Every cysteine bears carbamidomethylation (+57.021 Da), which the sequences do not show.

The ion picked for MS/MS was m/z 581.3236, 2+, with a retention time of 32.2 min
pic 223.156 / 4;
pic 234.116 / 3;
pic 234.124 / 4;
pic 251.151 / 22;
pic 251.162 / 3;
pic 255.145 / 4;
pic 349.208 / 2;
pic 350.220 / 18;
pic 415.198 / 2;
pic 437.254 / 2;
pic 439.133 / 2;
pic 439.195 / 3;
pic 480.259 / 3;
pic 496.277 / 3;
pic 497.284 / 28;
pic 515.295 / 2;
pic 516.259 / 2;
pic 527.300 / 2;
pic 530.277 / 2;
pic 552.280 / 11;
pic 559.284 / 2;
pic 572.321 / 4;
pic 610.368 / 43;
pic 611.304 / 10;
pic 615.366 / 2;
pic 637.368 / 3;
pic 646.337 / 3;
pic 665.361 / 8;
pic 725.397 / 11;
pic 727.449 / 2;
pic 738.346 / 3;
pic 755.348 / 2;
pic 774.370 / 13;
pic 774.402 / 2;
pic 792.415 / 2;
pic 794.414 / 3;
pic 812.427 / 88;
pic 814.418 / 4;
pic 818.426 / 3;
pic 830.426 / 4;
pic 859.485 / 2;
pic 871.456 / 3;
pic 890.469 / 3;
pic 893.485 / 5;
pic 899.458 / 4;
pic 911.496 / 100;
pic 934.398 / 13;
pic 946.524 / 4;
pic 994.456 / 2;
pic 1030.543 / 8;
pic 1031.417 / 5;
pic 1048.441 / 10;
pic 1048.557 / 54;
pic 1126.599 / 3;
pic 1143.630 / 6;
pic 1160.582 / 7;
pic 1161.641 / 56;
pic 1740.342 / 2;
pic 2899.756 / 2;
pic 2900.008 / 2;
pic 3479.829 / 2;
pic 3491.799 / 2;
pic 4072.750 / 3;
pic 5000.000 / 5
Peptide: LHVSDLPGAPR
Match confidence: 0.99
Close rivals: -
PTMs: none | Monoisotopic mass: 1160.6302 Da | Error: +2.1 ppm | Bond coverage: 7 of 10 | Order not fixed by the main ion series: P7-A9, P10-R11
Fragment ions: 497.284 = y5, 610.368 = y6, 725.397 = y7, 812.427 = y8, 911.496 = y9, 1048.557 = y10, 251.151 = b2, 350.220 = b3, 437.254 = b4, 552.280 = b5, 665.361 = b6, 890.469 = b9, 255.145 = y2-NH3, 480.259 = y5-NH3, 794.414 = y8-H2O, 893.485 = y9-H2O, 1030.543 = y10-H2O, 223.156 = a2, 637.368 = a6, 572.321 = parent-H2O^2, 1161.641 = parent, 439.195 = int. HVSD
Probable co-eluting peptide: INCYDFTTK (2+), giving 349.208 = y3, 496.277 = y4, 611.304 = y5, 774.370 = y6, 934.398 = y7, 1048.441 = y8

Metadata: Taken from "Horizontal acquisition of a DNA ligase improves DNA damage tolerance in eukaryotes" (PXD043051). Taxonomy: Adineta vaga. Sample conditions: material: whole animal soluble protein extract. The peptides come from proteins digested with trypsin. The experiment used timsTOF Pro as its mass spectrometer.